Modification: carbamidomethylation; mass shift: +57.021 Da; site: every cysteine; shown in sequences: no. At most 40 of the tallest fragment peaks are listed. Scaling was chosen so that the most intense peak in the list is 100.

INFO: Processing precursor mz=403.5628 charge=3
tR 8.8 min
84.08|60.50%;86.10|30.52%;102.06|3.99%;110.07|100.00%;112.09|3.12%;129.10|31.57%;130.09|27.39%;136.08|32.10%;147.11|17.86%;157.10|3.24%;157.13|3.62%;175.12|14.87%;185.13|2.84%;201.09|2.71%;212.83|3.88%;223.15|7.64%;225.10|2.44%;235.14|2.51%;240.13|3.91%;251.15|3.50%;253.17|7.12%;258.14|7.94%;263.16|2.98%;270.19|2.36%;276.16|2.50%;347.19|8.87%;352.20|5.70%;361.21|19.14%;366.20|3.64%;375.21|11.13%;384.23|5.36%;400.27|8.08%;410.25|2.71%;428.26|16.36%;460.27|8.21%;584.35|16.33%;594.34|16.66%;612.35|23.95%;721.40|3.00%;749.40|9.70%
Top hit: IRGTPSHIAEK
Estimated confidence: 0.99
Alternatives: nothing close
Formula: C52H89N17O16; Precursor mass error: -0.6 ppm; Intensity explained: 80%; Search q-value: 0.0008; Measured neutral mass: 1207.667 Da; Order taken from the database: I1-R2, G3-T4
Peak annotations: 110.07 is H immonium, 84.08 is K-17 immonium, 129.10 is y1-18, 86.10 is L/I immonium, 130.09 is y1-17, 612.35 is b6, 147.11 is y1, 594.34 is b6-18, 428.26 is b4, 375.21 is b7^2, 749.40 is b7, 347.19 is y3, 460.27 is y4, 400.27 is a4, 258.14 is y2-18, 223.15 is int(HI-28), 253.17 is b2-17, 102.06 is E immonium, 366.20 is b7-18^2, 157.13 is int(IA-28), 251.15 is int(HI), 112.09 is R-17 immonium, 263.16 is b5^2, 185.13 is int(IA), 410.25 is b4-18, 201.09 is int(AE), 276.16 is y2, 225.10 is int(SH), 270.19 is b2

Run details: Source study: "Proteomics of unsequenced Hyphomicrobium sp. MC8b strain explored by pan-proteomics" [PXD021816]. The origin of the sample is Hyphomicrobium sp. MC8b. Recorded for this sample: strain: MC8b; material: cells; medium: mineral minimal medium; time: exponential phase; genome: PRJEB40967. Digestion enzyme: trypsin. Spectra from Q Exactive HF.